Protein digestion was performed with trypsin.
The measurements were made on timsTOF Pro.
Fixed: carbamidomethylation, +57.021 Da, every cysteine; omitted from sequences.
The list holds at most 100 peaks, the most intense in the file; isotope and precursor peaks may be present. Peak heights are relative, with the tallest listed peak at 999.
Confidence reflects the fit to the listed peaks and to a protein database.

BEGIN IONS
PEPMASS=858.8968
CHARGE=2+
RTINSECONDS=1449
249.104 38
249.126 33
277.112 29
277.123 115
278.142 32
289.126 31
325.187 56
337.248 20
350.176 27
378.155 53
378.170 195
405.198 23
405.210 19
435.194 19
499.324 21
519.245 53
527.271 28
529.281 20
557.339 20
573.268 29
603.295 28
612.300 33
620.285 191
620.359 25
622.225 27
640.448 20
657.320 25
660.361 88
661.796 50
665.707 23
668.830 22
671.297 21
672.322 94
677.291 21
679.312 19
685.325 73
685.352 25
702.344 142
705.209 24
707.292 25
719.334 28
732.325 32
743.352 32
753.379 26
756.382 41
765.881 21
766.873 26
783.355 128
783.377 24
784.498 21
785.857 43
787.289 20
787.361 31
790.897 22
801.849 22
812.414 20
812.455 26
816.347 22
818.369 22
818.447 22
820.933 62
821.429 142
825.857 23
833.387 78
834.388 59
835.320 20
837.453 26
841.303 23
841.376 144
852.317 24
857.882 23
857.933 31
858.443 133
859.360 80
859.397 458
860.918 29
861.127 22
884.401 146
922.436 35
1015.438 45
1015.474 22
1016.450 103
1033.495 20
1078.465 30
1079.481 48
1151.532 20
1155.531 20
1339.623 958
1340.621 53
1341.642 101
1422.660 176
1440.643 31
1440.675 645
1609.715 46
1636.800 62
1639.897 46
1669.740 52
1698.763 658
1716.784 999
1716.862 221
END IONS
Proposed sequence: FETPNIMTYTNEEK
Estimated confidence: 99%
Alternative assignments: none
Elemental formula: C75H113N17O27S | Monoisotopic mass: 1715.7713 Da | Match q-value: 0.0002 | Residues the ladder does not order: F1-E2, P4-I6, E12-K14
Assignments:
m/z 405.198: y3
m/z 519.245: y4
m/z 620.285: y5
m/z 783.355: y6
m/z 884.401: y7
m/z 1015.438: y8
m/z 1339.623: y11
m/z 1440.675: y12
m/z 277.123: b2
m/z 378.170: b3
m/z 702.344: b6
m/z 833.387: b7
m/z 661.796: y11-NH3 2+
m/z 1422.660: y12-H2O
m/z 685.325: b6-NH3
m/z 816.347: b7-NH3
m/z 1079.481: b9-H2O
m/z 249.126: a2
m/z 350.176: a3
m/z 1716.784: prec
m/z 325.187: internal PNI
m/z 834.388: b7 isotope
m/z 1340.621: y11 isotope